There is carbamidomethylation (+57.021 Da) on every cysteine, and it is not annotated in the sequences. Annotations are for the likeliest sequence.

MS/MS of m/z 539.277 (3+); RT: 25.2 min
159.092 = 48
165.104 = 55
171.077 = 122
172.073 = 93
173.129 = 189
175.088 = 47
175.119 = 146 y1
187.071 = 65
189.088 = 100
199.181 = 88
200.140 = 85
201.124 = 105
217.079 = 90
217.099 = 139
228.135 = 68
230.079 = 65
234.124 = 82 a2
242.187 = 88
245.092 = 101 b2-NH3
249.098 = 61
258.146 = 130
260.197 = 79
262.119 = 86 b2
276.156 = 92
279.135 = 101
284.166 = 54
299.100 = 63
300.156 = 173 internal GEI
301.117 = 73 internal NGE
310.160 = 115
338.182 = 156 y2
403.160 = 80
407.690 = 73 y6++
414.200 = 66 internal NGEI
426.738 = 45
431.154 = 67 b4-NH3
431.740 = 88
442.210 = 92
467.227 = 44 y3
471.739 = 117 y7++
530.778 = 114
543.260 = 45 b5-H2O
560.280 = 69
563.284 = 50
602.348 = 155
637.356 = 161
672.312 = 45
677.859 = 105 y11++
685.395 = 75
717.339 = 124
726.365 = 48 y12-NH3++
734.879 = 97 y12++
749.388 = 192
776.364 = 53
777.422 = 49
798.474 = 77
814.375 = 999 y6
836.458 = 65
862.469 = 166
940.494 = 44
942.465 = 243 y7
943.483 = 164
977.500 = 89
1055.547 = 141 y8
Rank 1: FNGEIIKPSYEYR - high, 99%
PTMs: none | Monoisotopic mass: 1614.8042 Da | Intensity explained: 41% | Bond coverage: 8 of 12 | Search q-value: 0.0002
Another precursor seems to contribute: TDLM(ox)ENVIK, charge 2, m/z 539.78; its peaks: y2 260.197, y5 602.348, y6 749.388, y7 862.469, y8 977.500

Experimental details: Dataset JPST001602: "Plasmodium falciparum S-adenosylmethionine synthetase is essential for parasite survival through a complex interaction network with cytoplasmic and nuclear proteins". The sample: organism: Plasmodium falciparum; strain: NF54; extract: streptavidin pull-down of biotinylated proteins; method: nanoLC-MS/MS Orbitrap Exploris 480 DDA positive mode. Cleavage enzyme: trypsin. Fragmentation | HCD.